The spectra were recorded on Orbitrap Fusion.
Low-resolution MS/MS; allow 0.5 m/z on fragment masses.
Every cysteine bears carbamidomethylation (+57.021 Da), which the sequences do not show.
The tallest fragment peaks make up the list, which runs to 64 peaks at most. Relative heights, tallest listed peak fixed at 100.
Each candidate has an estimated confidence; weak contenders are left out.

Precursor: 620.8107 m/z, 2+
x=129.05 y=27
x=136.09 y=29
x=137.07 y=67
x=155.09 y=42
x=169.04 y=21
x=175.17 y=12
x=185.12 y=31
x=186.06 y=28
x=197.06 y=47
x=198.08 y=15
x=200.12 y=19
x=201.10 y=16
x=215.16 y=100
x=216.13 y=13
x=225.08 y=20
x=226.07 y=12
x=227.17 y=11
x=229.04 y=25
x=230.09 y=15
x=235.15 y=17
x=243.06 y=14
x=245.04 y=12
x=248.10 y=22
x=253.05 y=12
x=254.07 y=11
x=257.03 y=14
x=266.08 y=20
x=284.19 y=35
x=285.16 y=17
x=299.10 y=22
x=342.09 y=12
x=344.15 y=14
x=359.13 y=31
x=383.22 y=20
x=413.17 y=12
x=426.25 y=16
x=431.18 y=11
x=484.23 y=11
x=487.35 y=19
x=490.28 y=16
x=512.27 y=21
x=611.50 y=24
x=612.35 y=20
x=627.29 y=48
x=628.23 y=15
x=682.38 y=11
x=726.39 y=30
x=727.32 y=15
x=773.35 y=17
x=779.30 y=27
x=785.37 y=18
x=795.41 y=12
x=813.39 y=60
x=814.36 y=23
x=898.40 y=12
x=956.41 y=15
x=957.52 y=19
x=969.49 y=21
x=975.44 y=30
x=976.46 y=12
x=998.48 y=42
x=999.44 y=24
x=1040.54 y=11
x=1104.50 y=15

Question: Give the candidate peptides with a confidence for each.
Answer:
1. EIGQSVDEVEK(+8.01) (prob. 0.99)

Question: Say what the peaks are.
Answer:
| m/z | ion |
|---|---|
| 215.16 | a2 |
| 137.07 | y1-H2O |
| 813.39 | y7 |
| 627.29 | y5 |
| 155.09 | y1 |
| 998.48 | y9 |
| 284.19 | y2 |
| 726.39 | y6 |
| 999.44 | y9 13C |
| 814.36 | y7 13C |
| 512.27 | y4 |
| 225.08 | b2-H2O |
| 383.22 | y3 |
| 957.52 | b9 |
| 628.23 | y5 13C |
| 727.32 | y6 13C |
| 243.06 | b2 |
| 795.41 | y7-H2O |

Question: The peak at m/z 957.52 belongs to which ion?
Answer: m/z 957.52 is assigned as b9, that is, the first 9 residues (EIGQSVDEV), charge 1+.

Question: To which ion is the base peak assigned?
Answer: What appears at m/z 215.16 is a2, namely the first 2 residues (EI), charge 1+, minus CO.